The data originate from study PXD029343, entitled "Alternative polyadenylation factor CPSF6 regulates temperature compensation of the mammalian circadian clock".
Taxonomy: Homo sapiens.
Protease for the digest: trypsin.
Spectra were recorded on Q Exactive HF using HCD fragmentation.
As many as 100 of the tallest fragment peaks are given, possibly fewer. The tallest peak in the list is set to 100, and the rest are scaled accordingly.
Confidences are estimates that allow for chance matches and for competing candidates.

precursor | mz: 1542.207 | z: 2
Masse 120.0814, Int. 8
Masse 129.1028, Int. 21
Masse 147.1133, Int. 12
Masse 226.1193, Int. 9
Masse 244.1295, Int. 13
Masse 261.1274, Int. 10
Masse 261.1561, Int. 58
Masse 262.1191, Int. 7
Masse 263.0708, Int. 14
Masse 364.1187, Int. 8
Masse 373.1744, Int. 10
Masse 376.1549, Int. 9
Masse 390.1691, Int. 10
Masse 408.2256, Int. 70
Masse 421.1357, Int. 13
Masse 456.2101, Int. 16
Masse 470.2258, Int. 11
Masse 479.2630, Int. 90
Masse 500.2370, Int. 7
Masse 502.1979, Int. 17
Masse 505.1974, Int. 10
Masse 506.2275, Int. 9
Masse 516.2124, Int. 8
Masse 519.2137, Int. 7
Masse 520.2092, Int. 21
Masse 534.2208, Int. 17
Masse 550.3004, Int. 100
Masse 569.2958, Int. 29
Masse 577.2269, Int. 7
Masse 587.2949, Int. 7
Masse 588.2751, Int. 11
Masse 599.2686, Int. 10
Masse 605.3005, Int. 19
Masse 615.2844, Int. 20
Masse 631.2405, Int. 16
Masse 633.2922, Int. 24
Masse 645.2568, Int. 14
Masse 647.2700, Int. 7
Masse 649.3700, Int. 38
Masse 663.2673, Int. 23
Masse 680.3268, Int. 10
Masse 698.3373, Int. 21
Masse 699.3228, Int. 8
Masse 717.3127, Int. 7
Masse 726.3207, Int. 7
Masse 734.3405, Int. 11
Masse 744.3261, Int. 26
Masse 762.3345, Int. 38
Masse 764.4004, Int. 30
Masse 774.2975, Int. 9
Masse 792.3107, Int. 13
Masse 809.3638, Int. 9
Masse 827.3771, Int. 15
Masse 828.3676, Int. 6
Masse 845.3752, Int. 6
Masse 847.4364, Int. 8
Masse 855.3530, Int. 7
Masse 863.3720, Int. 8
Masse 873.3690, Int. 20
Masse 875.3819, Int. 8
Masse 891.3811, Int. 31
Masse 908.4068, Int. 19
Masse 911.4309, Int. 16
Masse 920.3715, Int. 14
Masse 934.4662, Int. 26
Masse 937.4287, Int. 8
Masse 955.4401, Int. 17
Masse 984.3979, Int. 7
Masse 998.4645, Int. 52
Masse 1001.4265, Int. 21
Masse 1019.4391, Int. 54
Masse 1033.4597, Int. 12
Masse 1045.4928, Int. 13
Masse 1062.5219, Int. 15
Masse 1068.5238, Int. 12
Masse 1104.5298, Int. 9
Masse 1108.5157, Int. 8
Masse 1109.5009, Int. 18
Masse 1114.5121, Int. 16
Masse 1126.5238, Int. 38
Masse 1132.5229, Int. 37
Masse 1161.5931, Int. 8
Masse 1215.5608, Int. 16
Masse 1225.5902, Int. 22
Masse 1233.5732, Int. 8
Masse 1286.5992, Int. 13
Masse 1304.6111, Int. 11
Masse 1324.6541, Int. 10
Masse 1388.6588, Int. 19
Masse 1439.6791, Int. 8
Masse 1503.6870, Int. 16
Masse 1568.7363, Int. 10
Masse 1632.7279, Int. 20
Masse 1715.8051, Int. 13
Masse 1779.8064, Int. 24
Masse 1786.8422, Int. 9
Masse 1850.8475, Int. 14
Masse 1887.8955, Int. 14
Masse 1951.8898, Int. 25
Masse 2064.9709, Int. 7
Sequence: VGTDM(+15.99)LEEQITAFEDYVQSM(+15.99)DVAAFNK
P(correct): 98%
Alternatives: none found
Modified residues: oxidation on M5 and oxidation on M20
Matched intensity: 82%
Cleavages seen: 23 of 26
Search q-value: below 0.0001
From protein: Elongation factor 1-beta (EEF1B2, P24534)
Position in protein: 198-224
Taxon: Homo sapiens
Neutral mass: 3082.399 Da
Order taken from the database: V1-D4
Peak annotations: imm. F 120.0814; a(2) 129.1028; y(1) 147.1133; y(2)-NH3 244.1295; internal-M(+15.99)L 261.1274; y(2) 261.1561; internal-FN 262.1191; internal-DM(+15.99) 263.0708; internal-TDM(+15.99) 364.1187; b(4) 373.1744; internal-DM(+15.99)L 376.1549; internal-M(+15.99)LE 390.1691; y(3) 408.2256; b(5)-CH4SO 456.2101; y(4) 479.2630; internal-LEEQ 500.2370; b(5)-H2O 502.1979; internal-DM(+15.99)LE 505.1974; internal-DYVQ 506.2275; internal-M(+15.99)LEE 519.2137; b(5) 520.2092; y(5) 550.3004; b(6)-CH4SO 569.2958; a(6) 605.3005; b(6)-H2O 615.2844; b(6) 633.2922; y(6) 649.3700; b(7)-CH4SO 698.3373; a(7) 734.3405; b(7)-H2O 744.3261; b(7) 762.3345; y(7) 764.4004; b(8)-CH4SO 827.3771; y(8)-CH4SO 847.4364; b(8)-H2O 873.3690; b(8) 891.3811; y(8) 911.4309; y(9)-CH4SO 934.4662; b(9)-CH4SO 955.4401; y(9) 998.4645; b(9)-H2O 1001.4265; b(9) 1019.4391; y(10)-CH4SO 1062.5219; b(10)-CH4SO 1068.5238; a(10) 1104.5298; y(10)-H2O 1108.5157; y(10)-NH3 1109.5009; b(10)-H2O 1114.5121; y(10) 1126.5238; b(10) 1132.5229; y(11)-CH4SO 1161.5931; b(11)-H2O 1215.5608; y(11) 1225.5902; b(11) 1233.5732; b(12)-H2O 1286.5992; b(12) 1304.6111; y(12)-CH4SO 1324.6541; y(12) 1388.6588; y(13)-CH4SO 1439.6791; y(13) 1503.6870; y(14)-CH4SO 1568.7363; y(14) 1632.7279; y(15)-CH4SO 1715.8051; y(15) 1779.8064; y(16)-CH4SO 1786.8422; y(16) 1850.8475; y(17)-CH4SO 1887.8955; y(17) 1951.8898; y(18) 2064.9709